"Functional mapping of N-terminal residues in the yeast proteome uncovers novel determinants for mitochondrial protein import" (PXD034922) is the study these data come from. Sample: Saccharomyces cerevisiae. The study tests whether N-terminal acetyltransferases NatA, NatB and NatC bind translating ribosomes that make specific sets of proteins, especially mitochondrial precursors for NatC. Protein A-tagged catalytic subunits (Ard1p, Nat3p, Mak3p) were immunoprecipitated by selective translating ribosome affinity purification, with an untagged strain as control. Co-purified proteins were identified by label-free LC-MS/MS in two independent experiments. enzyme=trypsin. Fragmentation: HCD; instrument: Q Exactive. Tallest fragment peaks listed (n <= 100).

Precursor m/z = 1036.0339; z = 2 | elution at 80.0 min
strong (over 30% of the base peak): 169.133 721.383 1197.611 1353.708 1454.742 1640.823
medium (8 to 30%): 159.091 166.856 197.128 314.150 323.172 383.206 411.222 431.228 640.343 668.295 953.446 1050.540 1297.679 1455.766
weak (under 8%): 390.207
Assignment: FSPVWTGVFDTLPNVYTK
Confidence: probable
Formula: C100H143N21O27 | Error: +3.4 ppm | Intensity explained: 84% | Protein: U3 small nucleolar RNA-associated protein 20 (UTP20, P35194)
Peak assignments: y3 = 411.222 | y6 = 721.383 | y9 = 1050.540 | y10 = 1197.611 | y12 = 1353.708 | y13 = 1454.742 | y14 = 1640.823 | b4 = 431.228 | b3-H2O = 314.150 | internal PV-CO = 169.133 | internal PV = 197.128 | internal PVW = 383.206 | internal PVWTGV = 640.343 | W immonium = 159.091